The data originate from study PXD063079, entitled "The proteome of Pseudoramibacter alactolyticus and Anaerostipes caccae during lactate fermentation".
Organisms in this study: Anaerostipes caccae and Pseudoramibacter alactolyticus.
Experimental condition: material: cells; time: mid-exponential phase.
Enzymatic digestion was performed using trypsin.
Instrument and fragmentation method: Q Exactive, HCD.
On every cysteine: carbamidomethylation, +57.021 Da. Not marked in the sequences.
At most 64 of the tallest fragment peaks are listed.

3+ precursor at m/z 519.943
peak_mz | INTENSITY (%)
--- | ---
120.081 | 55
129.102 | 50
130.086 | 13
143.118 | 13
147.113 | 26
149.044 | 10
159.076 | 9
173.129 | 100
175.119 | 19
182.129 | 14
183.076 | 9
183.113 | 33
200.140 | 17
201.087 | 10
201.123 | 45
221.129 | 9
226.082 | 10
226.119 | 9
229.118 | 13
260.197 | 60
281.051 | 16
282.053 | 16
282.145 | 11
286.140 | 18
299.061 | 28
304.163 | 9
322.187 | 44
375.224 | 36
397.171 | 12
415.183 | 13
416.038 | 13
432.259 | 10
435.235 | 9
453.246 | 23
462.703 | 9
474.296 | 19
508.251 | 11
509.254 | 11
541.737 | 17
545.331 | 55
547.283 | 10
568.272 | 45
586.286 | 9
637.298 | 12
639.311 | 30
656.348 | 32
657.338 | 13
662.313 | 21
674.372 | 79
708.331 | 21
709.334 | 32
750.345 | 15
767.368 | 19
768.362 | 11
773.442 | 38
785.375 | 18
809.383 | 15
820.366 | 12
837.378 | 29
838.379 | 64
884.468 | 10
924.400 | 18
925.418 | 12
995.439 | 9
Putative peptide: ENKVDAQVEAVDLK
Assignment confidence: confident
Chemical formula: C66H112N18O25; Protein match: PTS system, Lactose/Cellobiose specific IIB subunit (ANACAC_02150, B0MFQ1); Protein positions: 28-41
Ion assignments: 674.372 = y_6, 260.197 = y_2, 545.331 = y_5, 129.102 = y_1-H2O, 568.272 = b_5-H2O, 773.442 = y_7, 375.224 = y_3, 639.311 = b_6-H2O, 147.113 = y_1, 453.246 = b_4-H2O, 474.296 = y_4, 767.368 = b_7-H2O, 286.140 = internal VDA, 785.375 = b_7, 415.183 = internal EAVD, 130.086 = y_1-NH3, 884.468 = y_8-NH3, 226.082 = b_2-H2O, 586.286 = b_5
Another precursor seems to contribute: SLEAEADFR, charge 2, m/z 519.25; its peaks: 175.119 = y_1, 201.123 = b_2, 322.187 = y_2, 508.251 = y_4, 637.298 = y_5, 708.331 = y_6, 837.378 = y_7